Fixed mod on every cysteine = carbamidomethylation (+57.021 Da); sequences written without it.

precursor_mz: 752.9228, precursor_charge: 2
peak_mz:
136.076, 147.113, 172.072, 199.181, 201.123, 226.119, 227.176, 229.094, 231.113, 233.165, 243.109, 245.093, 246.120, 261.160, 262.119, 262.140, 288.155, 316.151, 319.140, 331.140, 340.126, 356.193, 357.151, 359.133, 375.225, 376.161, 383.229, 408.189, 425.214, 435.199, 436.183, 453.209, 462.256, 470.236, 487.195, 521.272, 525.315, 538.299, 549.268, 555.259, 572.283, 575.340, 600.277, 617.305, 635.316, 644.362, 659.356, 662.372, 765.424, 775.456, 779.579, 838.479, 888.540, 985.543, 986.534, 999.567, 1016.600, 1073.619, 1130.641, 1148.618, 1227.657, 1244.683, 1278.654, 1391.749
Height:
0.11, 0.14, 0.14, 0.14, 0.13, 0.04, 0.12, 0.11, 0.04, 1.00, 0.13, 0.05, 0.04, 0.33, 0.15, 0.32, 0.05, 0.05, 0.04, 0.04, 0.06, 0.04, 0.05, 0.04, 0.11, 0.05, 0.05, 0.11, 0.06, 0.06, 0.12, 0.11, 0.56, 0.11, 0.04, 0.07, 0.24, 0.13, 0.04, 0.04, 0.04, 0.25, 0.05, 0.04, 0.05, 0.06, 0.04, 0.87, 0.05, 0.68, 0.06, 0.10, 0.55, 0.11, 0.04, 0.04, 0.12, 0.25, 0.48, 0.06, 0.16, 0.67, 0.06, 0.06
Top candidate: IFNGGQLLSLSLDK (high, 99%)
Modifications: none; Formula: C68H113N17O21; Monoisotopic mass: 1503.8297 Da; Precursor mass error: +0.9 ppm; Protein: Xyloglucan endotransglucosylase/hydrolase (KK1_003249, A0A151SQF1); Location: 40-53; Taxon: Cajanus cajan; Measured neutral mass: 1503.831 Da; Order taken from the database: N3-G4
Interpreted peaks:
* 147.113 = y1
* 262.140 = y2
* 375.225 = y3
* 462.256 = y4
* 575.340 = y5
* 662.372 = y6
* 775.456 = y7
* 888.540 = y8
* 1016.600 = y9
* 1073.619 = y10
* 1244.683 = y12
* 1391.749 = y13
* 261.160 = b2
* 617.305 = b6
* 644.362 = y6-H2O
* 999.567 = y9-NH3
* 1227.657 = y12-NH3
* 600.277 = b6-NH3
* 233.165 = a2
* 172.072 = int(NG)
* 199.181 = int(LL-CO)
* 201.123 = int(LS)
* 227.176 = int(LL)
* 229.094 = int(NGG)
* 243.109 = int(GGQ)
* 262.119 = int(FN)
* 288.155 = int(SLS)
* 316.151 = int(SLD)
* 319.140 = int(FNG)
* 356.193 = int(GGQL)
* 357.151 = int(NGGQ)
* 376.161 = int(FNGG)

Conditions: This sample is of Cajanus cajan origin. Leaf protein extraction, FASP digestion with trypsin, C18 stage-tip cleanup, LC-MS/MS on Q Exactive HF. The sample: material: leaf. enzyme=trypsin. Instrument | Q Exactive HF.